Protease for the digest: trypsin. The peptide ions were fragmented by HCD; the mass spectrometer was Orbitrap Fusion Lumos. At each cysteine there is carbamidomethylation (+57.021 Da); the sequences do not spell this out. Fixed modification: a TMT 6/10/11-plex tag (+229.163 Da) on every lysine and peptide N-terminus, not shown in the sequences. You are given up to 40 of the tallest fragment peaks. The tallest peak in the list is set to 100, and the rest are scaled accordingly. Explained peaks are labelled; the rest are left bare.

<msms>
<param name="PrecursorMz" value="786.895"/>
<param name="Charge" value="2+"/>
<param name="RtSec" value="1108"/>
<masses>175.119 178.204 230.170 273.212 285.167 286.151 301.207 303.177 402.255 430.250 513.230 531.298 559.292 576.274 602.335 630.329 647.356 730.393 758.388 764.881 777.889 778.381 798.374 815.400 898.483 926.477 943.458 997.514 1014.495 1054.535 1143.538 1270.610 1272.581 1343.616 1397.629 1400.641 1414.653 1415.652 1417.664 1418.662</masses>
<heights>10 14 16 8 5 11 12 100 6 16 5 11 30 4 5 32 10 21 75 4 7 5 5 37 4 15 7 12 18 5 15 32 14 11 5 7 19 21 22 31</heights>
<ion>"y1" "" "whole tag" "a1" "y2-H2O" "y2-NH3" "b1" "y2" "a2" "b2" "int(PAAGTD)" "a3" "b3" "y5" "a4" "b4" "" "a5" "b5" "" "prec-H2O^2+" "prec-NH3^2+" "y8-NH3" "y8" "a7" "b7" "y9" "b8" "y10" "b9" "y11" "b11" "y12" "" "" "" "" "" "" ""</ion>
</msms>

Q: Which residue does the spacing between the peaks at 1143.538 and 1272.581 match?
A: The gap amounts to 129.043; the matching residue is glutamate (E) at residue mass 129.043.

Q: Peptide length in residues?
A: It has 13 residues.

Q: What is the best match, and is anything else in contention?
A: AEEAQPAAGTDQR
Confidence in the match: 0.99

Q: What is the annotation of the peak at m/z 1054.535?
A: It is b9 at m/z 1054.535: the first 9 residues (AEEAQPAAG), charge 1+.